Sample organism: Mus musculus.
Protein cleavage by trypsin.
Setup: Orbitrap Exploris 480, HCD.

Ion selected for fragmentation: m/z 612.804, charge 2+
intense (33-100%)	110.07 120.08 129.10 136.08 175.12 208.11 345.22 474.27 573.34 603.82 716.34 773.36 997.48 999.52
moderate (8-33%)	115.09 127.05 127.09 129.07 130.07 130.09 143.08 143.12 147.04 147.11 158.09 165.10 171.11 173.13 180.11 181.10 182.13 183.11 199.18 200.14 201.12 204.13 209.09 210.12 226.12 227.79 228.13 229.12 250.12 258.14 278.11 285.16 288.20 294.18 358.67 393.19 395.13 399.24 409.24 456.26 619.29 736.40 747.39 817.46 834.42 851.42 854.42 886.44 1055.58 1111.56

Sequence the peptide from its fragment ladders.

The precursor sits at m/z 612.804 with charge 2+, so the neutral mass is 1223.593 Da.

y ladder, read from the C-terminal end, beginning with water plus a proton (19.018):
y1 175.12: +156.10 = R
y2 288.20: +113.08 = L/I
y3 345.22: +57.02 = G
y4 474.27: +129.05 = E
y6 747.39: +273.12 = a gap consistent with C(+57.02) + L/I, or S + W
y7 834.42: +87.03 = S
y8 997.48: +163.06 = Y
From the end of the y ladder to the whole peptide (MH+): 227.12 = a gap consistent with A + R, or L/I + N, or Q + V

From these steps alone: [gap 227.12]YS[gap 273.12]EGLR. Read L as L or I.

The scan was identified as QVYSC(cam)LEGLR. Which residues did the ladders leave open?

227.12 = QV (calculated 227.127)
273.12 = C(cam)L (calculated 273.115)
Total: 1223.597 Da calculated, 1223.593 Da from the precursor.

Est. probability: 0.99
Peak identities: immonium Y 136.08, y1-NH3 158.09, y1 175.12, a2 200.14, b2-H2O 210.12, b2 228.13, y2 288.20, y5^2 294.18, y3 345.22, y4-H2O 456.26, y4 474.27, y6 747.39, y7 834.42, y8 997.48
Probably co-isolated: QPLLGPPESMR, 2+, precursor 612.82. Ions: b2 226.12, y3 393.19, y5 619.29, y6 716.34, y7 773.36, y8 886.44